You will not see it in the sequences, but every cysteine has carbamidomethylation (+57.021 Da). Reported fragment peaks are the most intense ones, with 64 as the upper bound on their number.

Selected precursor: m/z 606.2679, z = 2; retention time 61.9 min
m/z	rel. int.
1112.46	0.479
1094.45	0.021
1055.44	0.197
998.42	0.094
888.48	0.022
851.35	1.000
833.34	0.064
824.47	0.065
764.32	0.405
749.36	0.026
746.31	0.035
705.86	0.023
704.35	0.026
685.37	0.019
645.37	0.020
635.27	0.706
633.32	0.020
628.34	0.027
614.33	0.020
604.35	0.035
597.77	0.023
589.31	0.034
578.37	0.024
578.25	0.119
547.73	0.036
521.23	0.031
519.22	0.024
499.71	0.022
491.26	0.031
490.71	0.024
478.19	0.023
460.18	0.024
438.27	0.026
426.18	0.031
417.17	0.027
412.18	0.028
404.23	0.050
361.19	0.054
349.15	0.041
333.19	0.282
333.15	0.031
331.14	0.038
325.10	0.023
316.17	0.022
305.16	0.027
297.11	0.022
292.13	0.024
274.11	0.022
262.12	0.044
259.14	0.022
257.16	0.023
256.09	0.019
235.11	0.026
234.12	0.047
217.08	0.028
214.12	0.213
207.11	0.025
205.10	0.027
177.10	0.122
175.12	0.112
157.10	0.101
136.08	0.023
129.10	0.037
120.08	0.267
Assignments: imm(F) = 120.08; a2 = 129.10; b2 = 157.10; y1 = 175.12; internal GF-CO = 177.10; internal GF = 205.10; internal FS-CO = 207.11; b3 = 214.12; internal SE = 217.08; internal FS = 235.11; internal GGF = 262.12; internal GFS = 292.13; internal GGFS = 349.15; y7-H2O^2 = 417.17; y7^2 = 426.18; y8-H2O^2 = 490.71; y8^2 = 499.71; y9-H2O^2 = 519.22; y3 = 521.23; y10-H2O^2 = 547.73; y4 = 578.25; y5 = 635.27; y6-H2O = 746.31; y6 = 764.32; y8 = 998.42; y9 = 1055.44; y10-H2O = 1094.45; y10 = 1112.46
Assignment: VGGFSEGGCWR, confident
Theoretical neutral mass: 1210.5189 Da; Explained intensity: 59%; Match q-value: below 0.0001; Measured neutral mass: 1210.521 Da

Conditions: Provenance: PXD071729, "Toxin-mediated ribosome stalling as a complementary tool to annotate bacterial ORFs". Species: Mycobacterium tuberculosis H37Rv. Protein digestion was performed with trypsin. Spectra were acquired on Orbitrap Eclipse.